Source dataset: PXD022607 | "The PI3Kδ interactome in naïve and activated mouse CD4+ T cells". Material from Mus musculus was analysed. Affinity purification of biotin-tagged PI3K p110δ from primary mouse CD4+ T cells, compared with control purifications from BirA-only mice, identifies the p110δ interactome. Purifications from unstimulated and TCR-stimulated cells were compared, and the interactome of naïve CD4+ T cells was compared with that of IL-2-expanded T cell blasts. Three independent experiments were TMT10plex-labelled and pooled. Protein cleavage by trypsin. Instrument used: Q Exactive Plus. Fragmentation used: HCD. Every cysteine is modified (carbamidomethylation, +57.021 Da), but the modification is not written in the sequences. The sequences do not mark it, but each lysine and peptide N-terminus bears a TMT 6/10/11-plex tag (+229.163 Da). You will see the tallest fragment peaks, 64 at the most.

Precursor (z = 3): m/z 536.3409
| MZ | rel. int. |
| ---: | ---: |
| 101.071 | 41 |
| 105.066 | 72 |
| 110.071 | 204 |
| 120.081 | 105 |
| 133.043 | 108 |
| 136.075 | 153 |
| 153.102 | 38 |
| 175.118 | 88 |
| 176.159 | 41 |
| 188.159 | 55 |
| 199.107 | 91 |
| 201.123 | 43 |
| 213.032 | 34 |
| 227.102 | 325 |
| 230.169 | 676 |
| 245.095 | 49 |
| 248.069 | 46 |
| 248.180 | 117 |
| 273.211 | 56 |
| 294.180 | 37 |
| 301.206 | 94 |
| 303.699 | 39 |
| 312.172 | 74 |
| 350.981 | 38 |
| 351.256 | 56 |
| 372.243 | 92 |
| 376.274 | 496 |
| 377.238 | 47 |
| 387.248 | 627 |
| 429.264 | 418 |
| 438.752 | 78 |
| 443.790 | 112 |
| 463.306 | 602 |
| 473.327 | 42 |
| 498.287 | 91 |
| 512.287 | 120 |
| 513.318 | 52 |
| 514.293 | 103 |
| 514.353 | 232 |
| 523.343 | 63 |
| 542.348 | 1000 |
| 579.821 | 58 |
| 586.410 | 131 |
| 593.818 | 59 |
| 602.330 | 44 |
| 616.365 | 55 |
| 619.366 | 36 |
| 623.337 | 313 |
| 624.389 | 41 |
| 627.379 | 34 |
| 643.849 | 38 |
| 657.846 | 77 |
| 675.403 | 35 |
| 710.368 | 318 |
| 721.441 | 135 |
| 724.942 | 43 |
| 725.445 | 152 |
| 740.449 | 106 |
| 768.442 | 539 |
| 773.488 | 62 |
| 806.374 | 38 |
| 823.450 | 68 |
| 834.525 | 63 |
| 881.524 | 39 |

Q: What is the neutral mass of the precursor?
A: A neutral mass of 1606.001 Da follows from (m/z − 1.00728) × 3.

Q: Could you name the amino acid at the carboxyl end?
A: K, lysine.

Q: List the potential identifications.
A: AKDLPTFK
Confidence: 99%

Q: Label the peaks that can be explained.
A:
imm(F) 120.081
intact tag 230.169
a1 273.211
b1 301.206
y1 376.274
b3 2+ 387.248
b4 2+ 443.790
y2 523.343
y3 624.389
y4 721.441
b3 773.488
y5 834.525

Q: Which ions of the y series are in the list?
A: y1, y2, y3, y4 and y5.